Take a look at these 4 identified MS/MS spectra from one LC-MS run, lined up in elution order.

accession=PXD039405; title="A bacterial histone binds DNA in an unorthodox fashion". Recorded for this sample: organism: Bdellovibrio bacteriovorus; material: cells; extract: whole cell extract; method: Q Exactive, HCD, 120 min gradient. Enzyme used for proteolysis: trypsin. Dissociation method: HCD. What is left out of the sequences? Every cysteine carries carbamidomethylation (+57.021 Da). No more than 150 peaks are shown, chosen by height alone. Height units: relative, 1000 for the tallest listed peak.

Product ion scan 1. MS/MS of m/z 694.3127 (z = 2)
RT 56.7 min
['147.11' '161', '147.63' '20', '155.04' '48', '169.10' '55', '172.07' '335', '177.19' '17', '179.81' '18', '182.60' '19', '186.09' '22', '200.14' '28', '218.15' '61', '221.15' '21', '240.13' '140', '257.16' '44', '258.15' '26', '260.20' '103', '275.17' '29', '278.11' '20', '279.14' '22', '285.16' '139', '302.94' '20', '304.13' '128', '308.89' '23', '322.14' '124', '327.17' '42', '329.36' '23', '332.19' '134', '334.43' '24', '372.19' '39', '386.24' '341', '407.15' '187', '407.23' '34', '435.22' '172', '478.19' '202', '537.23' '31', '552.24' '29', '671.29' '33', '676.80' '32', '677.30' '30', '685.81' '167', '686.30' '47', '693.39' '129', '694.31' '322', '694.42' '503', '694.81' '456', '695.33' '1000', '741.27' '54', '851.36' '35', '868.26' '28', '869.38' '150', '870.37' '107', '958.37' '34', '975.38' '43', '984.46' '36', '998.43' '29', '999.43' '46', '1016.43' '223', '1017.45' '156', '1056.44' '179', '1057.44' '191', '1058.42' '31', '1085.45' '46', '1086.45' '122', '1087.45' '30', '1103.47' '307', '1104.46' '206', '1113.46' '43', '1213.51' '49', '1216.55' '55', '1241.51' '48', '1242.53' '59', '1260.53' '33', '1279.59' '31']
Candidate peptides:
#1 GNLSFAQNSDGQK + a sodium ion in place of a proton (+21.982 Da) (site open) 0.90
Fragment assignments: [(694.81, "prec 2+ 13C"), (172.07, "b2"), (694.31, "prec 2+"), (1103.47, "y10"), (1016.43, "y9"), (1057.44, "b10 13C"), (1056.44, "b10"), (685.81, "prec-NH3 2+"), (147.11, "y1"), (869.38, "y8"), (285.16, "b3"), (332.19, "y3"), (1086.45, "y10-NH3"), (870.37, "y8 13C"), (1216.55, "y11"), (1213.51, "a12"), (1241.51, "b12"), (155.04, "b2-NH3"), (999.43, "y9-NH3"), (1085.45, "y10-H2O"), (257.16, "a3"), (1113.46, "b11"), (372.19, "b4"), (851.36, "y8-H2O"), (1087.45, "y10-NH3 13C"), (998.43, "y9-H2O"), (275.17, "y2"), (552.24, "y10 2+"), (258.15, "y2-NH3"), (186.09, "int GQ")]

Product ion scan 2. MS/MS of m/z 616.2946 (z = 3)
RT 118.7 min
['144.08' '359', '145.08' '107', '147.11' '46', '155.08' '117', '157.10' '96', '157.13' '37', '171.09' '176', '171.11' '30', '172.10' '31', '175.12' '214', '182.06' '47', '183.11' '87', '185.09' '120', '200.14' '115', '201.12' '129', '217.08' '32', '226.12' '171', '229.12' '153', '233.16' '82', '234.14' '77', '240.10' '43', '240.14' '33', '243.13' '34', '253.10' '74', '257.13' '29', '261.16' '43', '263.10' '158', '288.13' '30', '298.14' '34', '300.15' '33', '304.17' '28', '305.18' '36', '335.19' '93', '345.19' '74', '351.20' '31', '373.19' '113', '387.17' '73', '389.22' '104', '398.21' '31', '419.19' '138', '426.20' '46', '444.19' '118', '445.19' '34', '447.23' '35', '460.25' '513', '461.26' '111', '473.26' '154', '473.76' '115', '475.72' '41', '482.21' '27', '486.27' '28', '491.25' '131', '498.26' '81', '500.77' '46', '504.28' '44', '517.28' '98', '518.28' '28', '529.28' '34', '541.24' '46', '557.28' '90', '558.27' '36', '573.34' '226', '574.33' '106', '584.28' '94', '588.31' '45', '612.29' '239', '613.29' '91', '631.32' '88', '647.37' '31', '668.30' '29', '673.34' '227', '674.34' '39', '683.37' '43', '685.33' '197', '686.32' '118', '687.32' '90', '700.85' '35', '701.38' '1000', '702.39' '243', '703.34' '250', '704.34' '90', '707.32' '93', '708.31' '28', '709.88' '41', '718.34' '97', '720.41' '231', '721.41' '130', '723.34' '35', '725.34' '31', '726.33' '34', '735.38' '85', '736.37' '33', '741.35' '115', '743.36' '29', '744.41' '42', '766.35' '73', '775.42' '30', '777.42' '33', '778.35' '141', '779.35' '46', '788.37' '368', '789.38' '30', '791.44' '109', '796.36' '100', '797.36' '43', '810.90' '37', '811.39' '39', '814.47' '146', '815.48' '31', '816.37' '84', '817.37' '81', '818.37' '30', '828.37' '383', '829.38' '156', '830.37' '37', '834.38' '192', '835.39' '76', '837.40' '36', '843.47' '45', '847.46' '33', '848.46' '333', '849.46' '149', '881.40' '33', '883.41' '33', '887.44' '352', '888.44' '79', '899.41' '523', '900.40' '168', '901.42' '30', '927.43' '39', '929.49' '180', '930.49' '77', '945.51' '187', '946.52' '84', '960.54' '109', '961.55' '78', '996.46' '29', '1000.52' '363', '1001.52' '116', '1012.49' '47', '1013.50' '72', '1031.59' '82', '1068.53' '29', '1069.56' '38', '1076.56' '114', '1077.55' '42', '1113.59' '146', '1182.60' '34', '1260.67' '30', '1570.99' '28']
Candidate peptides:
#1 QQFGLEMIASENYTSK picked at isotope +1 0.99
Bond coverage: 11 of 15; Species: Bdellovibrio bacteriovorus; Order taken from the database: F3-E6
Fragment assignments: [(899.41, "y8"), (828.37, "y7"), (703.34, "b6"), (612.29, "y5"), (685.33, "b6-H2O"), (834.38, "b7"), (829.38, "y7 13C"), (444.19, "b4-NH3"), (686.32, "b6-NH3"), (741.35, "y6"), (335.19, "y3"), (613.29, "y5 13C"), (687.32, "b6-NH3 13C"), (557.28, "b5-NH3"), (704.34, "b6 13C"), (816.37, "b7-H2O"), (817.37, "b7-H2O 13C"), (498.26, "y4"), (234.14, "y2"), (387.17, "b3-NH3"), (1013.50, "y9 13C"), (1012.49, "y9"), (147.11, "y1"), (240.10, "b2-NH3"), (723.34, "y6-H2O"), (445.19, "b4-NH3 13C"), (298.14, "y5-NH3 2+"), (881.40, "y8-H2O"), (300.15, "int GLE"), (818.37, "b7-H2O 13C2"), (257.13, "b2")]

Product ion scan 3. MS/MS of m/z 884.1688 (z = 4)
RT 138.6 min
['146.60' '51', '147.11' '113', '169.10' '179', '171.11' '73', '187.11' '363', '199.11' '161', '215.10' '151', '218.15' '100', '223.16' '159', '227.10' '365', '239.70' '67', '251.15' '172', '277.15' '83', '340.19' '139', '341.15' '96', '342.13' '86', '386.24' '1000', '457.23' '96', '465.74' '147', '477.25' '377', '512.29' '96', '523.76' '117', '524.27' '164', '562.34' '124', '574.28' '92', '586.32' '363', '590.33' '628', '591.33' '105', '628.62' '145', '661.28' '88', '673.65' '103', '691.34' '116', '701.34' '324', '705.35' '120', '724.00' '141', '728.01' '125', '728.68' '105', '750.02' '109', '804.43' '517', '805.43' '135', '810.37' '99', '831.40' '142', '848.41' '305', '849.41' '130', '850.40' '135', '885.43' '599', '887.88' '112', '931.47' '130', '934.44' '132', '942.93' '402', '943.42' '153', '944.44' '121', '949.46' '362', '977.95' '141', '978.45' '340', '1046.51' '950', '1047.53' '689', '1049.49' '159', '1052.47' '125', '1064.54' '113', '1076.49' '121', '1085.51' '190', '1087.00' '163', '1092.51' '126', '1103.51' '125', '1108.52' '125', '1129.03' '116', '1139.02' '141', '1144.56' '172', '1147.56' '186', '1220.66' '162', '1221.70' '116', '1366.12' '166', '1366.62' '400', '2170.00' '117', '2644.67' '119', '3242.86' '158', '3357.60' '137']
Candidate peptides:
#1 VDPELHIPENIEEMLSVNAFATPTFDAEPAAK with a potassium ion in place of a proton (+37.956 Da); the site is not settled 0.90
Species: Bdellovibrio bacteriovorus
Fragment assignments: [(386.24, "y4"), (1046.51, "y10"), (590.33, "int PELHI"), (804.43, "b7"), (942.93, "b16 2+"), (477.25, "int PELH"), (227.10, "int PE"), (187.11, "a2"), (586.32, "y6"), (949.46, "y9"), (701.34, "y7"), (848.41, "y8"), (1147.56, "y11"), (169.10, "int PA"), (1144.56, "b10"), (251.15, "int LH"), (199.11, "int TP"), (223.16, "int LH-CO"), (1049.49, "b18 2+"), (215.10, "b2"), (831.40, "y8-NH3"), (1139.02, "y21 2+"), (340.19, "int PEL"), (805.43, "b7 13C"), (849.41, "y8 13C"), (1076.49, "b19-NH3 2+"), (523.76, "y10 2+"), (691.34, "b6"), (147.11, "y1"), (591.33, "int PELHI 13C"), (218.15, "y2"), (341.15, "int PEN"), (574.28, "y11 2+"), (661.28, "int PTFDAE"), (342.13, "int DPE"), (171.11, "int TP-CO")]

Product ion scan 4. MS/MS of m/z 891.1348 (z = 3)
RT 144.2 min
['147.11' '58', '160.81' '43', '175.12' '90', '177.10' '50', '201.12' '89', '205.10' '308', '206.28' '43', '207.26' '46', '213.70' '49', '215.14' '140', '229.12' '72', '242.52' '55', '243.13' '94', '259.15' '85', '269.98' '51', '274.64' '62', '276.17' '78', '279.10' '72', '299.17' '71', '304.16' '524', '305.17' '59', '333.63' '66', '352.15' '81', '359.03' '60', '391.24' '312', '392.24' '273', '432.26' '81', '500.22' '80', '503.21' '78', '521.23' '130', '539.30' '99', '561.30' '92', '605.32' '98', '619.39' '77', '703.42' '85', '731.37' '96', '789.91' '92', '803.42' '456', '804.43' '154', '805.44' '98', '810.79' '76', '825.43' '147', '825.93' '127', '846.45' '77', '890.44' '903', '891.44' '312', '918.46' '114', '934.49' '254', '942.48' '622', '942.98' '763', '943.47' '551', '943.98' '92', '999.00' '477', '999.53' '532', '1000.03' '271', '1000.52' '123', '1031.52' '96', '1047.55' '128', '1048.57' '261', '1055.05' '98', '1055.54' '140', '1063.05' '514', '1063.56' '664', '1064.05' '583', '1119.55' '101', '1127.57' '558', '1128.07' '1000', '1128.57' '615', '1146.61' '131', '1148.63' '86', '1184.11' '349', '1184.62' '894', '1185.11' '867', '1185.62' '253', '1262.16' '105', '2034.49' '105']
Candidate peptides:
#1 FGVLEQISFAYRDLLDLEEGVTR picked at isotope +1 0.99
Bond coverage: 15 of 22; Species: Bdellovibrio bacteriovorus; Order taken from the database: S8-F9, Y11-L15, L17-E18, G20-V21
Fragment assignments: [(1128.07, "y19 2+ 13C"), (1184.62, "y20 2+ 13C"), (1185.11, "y20 2+ 13C2"), (1063.56, "y18 2+ 13C"), (942.48, "y16 2+"), (1128.57, "y19 2+ 13C2"), (1127.57, "y19 2+"), (304.16, "b3"), (1063.05, "y18 2+"), (999.00, "y17 2+"), (803.42, "y7"), (1184.11, "y20 2+"), (205.10, "b2"), (934.49, "b16 2+"), (1185.62, "y20 2+ 13C3"), (804.43, "y7 13C"), (825.43, "y14 2+"), (215.14, "int LE-CO"), (1055.54, "b18 2+"), (825.93, "y14 2+ 13C"), (918.46, "y8"), (1262.16, "y22 2+"), (805.44, "y7 13C2"), (243.13, "int LE"), (561.30, "y5"), (789.91, "y13 2+"), (175.12, "y1"), (201.12, "int IS"), (432.26, "y4"), (276.17, "y2"), (229.12, "int DL"), (305.17, "b3 13C"), (177.10, "a2")]